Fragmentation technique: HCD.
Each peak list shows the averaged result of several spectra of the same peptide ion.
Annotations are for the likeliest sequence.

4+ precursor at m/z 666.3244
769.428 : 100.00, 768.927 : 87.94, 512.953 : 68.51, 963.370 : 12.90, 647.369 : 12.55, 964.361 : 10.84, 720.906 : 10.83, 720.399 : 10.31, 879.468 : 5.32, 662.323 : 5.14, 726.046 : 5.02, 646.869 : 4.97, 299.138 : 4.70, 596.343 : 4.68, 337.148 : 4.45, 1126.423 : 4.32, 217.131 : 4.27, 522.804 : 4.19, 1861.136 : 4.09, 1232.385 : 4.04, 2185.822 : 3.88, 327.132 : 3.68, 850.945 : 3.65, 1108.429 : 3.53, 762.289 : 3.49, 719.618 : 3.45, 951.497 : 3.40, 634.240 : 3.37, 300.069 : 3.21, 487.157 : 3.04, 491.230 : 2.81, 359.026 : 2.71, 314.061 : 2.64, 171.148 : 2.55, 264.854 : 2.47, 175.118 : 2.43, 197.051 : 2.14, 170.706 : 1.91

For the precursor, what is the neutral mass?
A neutral mass of 2661.268 Da follows from (m/z − 1.00728) × 4.

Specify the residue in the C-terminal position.
Arginine, symbol R.

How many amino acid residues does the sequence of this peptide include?
It has 23 residues.

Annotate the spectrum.
m/z 175.12: y1
m/z 299.14: a2
m/z 327.13: b2
m/z 487.16: b3
m/z 512.95: y14^3+
m/z 522.80: y10^2+
m/z 596.34: y11^2+
m/z 634.24: b4
m/z 646.87: y12^2+
m/z 720.40: y13^2+
m/z 720.91: y13^2+ iso1
m/z 726.05: y20^3+
m/z 762.29: b5
m/z 768.93: y14^2+
m/z 769.43: y14^2+ iso1
m/z 963.37: b8
m/z 964.36: b8 iso1
m/z 1108.43: b9-18
m/z 1126.42: b9

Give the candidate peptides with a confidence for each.
1) YYC(cam)FQGSGYPFTFGGGTKVEIKR (0.99)

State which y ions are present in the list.
y1, y10, y11, y12, y13, y14 and y20.

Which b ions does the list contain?
b2, b3, b4, b5, b8 and b9.

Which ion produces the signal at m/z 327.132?
m/z 327.132 is b2: the first 2 residues (YY), charge 1+.